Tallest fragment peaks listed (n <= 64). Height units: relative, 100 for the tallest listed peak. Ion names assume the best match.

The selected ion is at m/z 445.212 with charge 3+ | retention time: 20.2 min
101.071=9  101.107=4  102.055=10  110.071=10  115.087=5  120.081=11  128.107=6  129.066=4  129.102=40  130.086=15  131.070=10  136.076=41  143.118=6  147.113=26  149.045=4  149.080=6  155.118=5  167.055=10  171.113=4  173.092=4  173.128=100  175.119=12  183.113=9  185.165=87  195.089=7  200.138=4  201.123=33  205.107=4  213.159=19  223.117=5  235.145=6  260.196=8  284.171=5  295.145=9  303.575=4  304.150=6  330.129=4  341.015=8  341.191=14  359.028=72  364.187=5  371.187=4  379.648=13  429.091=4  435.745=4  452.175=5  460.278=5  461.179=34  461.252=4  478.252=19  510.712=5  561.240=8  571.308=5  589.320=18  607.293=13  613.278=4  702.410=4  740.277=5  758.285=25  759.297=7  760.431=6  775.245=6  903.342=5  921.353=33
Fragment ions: 101.11 imm K, 102.06 imm E, 110.07 imm H, 129.10 y1-H2O+, 130.09 y1-NH3+, 136.08 imm Y, 147.11 y1+, 173.13 VT-CO internal, 183.11 VT-H2O internal, 185.17 a2+, 195.09 HG internal, 201.12 VT internal, 213.16 b2+, 284.17 y2+, 295.15 y5-H2O++, 304.15 y5++, 341.19 y3+, 364.19 TVY internal, 379.65 y6++, 452.18 y7-H2O++, 461.18 y7++, 478.25 y4+, 510.71 y8++, 561.24 y9++, 607.29 y5+, 740.28 y6-H2O+, 758.29 y6+, 903.34 y7-H2O+, 921.35 y7+
Candidate sequences:
1. LVTVYC(triox)EHGHK (90%)
Elemental formula: C57H88N16O19S
Calculated mass: 1332.6132 Da
Share of listed intensity explained: 68%
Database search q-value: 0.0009
Protein match: 2-oxoadipate dehydrogenase complex component E1 (DHTKD1, A0A3Q1M6S6)
Taxon: Bos taurus
Order taken from the database: L1-V2

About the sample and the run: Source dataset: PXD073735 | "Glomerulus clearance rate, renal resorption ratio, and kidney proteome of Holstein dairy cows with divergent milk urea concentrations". Source species: Bos taurus. Experimental condition: strain: German Holstein; material: kidney cortex and medulla; medium: total mixed ration, 15% crude protein. Digestion enzyme: trypsin. Measurements were performed with Q Exactive HF as the instrument.